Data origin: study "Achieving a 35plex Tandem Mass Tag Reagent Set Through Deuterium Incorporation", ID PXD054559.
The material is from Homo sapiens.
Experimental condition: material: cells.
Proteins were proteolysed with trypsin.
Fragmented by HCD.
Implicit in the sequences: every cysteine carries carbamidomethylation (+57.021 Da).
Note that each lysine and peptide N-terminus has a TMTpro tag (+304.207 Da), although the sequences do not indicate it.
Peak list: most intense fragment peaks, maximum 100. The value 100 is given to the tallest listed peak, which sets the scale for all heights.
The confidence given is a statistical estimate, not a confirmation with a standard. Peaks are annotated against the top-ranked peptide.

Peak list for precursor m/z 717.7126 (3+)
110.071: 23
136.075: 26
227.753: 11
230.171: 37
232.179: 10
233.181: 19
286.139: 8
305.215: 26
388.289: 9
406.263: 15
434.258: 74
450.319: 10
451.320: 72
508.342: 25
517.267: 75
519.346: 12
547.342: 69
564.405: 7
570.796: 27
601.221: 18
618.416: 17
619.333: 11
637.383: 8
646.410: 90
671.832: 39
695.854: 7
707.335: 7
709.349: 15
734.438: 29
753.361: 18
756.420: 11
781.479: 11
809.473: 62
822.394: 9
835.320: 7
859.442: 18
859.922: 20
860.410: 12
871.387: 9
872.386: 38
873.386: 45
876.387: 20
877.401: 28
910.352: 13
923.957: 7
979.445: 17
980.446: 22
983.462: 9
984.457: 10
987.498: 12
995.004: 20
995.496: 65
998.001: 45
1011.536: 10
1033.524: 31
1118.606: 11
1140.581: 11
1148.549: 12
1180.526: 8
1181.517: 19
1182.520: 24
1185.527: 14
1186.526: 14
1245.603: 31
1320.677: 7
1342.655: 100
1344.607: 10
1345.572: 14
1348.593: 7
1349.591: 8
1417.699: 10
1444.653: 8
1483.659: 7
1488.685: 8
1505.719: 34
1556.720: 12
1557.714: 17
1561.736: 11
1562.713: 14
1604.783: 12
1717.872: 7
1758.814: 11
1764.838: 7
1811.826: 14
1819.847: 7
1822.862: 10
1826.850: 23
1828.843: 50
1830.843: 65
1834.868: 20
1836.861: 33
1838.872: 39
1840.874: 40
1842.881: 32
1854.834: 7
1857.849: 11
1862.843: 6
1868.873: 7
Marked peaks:
y1: 451.320
y2: 508.342
y3: 637.383
y4: 734.438
y6: 1011.536
y7: 1148.549
y8: 1245.603
y9: 1342.655
y9^2: 671.832
y10: 1505.719
y10^2: 753.361
y11: 1604.783
y12: 1717.872
y12^2: 859.442
b1: 434.258
b2: 547.342
b3: 646.410
b4: 809.473
b7: 1140.581
b9: 1417.699
y10-NH3: 1488.685
a1: 406.263
a2: 519.346
a3: 618.416
a4: 781.479
immonium Y: 136.075
tag ion: 305.215
Putative peptide: ELVYPPDYNPEGK, carrying a sodium ion in place of a proton (+21.982 Da) at an undetermined site
Est. probability: 90%
Protein's organism: Homo sapiens
Precursor neutral mass: 2150.116 Da